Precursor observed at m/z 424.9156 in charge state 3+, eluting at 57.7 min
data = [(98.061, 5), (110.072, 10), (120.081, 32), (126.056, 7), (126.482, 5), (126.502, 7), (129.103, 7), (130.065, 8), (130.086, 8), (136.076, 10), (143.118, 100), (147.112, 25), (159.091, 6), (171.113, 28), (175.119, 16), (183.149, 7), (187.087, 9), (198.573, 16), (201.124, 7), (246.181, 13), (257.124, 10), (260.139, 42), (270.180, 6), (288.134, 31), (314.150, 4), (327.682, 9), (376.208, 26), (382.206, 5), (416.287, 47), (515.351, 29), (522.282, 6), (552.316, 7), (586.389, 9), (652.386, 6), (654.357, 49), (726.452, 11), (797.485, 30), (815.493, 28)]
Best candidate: AVTWAGTAVGLVK, 99%
Modifications: none
Formula: C59H97N15O16
Bond coverage: 7 of 12
Protein match: Nitronate monooxygenase domain-containing protein (SMACR_06122, A0A8S8ZWE9)
Measured neutral mass: 1271.725 Da
Ion assignments: 143.12 a2 | 416.29 y4 | 260.14 internal TW-CO | 288.13 internal TW | 797.49 y9-H2O | 515.35 y5 | 815.49 y9 | 171.11 b2 | 147.11 y1 | 246.18 y2 | 726.45 y8-H2O | 586.39 y6 | 130.09 y1-NH3 | 129.10 y1-H2O | 201.12 internal VT | 270.18 internal VGL | 159.09 immonium W

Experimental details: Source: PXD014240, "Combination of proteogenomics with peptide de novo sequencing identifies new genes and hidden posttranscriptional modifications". The biological material was derived from Sordaria macrospora. The sample: strain: R19027 (wild type); genotype: wild type; genome: PRJNA391581; material: mycelium; time: 7 days; medium: BMM liquid medium; method: trypsin digestion, pH 8. The protease used was trypsin.